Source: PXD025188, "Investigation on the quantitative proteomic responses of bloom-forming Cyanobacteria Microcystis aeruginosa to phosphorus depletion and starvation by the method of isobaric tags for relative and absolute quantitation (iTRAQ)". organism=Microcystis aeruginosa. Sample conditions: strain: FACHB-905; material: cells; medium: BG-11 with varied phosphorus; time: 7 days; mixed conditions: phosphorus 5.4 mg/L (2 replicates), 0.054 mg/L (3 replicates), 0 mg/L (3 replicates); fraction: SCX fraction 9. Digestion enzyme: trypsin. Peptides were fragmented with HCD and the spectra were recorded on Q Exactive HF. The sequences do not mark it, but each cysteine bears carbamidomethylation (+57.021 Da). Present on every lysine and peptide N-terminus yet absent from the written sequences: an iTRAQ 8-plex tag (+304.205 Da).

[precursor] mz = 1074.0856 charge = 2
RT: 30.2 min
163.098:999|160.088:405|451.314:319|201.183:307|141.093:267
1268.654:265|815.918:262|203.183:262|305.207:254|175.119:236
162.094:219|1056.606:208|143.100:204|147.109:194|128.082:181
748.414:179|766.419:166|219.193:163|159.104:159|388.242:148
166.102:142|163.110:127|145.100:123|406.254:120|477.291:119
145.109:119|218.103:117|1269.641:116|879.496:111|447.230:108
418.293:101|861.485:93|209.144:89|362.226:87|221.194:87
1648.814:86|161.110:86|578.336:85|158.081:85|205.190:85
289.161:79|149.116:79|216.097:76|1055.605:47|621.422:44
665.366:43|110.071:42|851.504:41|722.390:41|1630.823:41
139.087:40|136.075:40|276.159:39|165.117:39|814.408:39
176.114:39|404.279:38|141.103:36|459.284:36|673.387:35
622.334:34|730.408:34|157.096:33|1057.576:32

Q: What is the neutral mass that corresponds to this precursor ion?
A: The m/z less the proton mass (1.00728), all multiplied by 2, is 2146.157 Da.

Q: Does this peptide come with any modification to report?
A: No, none to report.

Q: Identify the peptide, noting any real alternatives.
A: TATSTIPDFCQGIK (99%)

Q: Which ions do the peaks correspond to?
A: 305.207 tag ion, 406.254 b1+, 451.314 y1+, 459.284 b2-H2O+, 477.291 b2+, 578.336 b3+, 621.422 y3+, 665.366 b4+, 748.414 b5-H2O+, 766.419 b5+, 851.504 a6+, 861.485 b6-H2O+, 879.496 b6+, 1268.654 y8+

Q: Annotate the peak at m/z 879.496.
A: Ion: b6+. m/z: 879.496. Corresponds to the first 6 residues (TATSTI), charge 1+.

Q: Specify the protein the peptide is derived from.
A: Transketolase, central region (MAE_41400, B0JR93), residues 2 to 15.

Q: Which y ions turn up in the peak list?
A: y1, y3 and y8.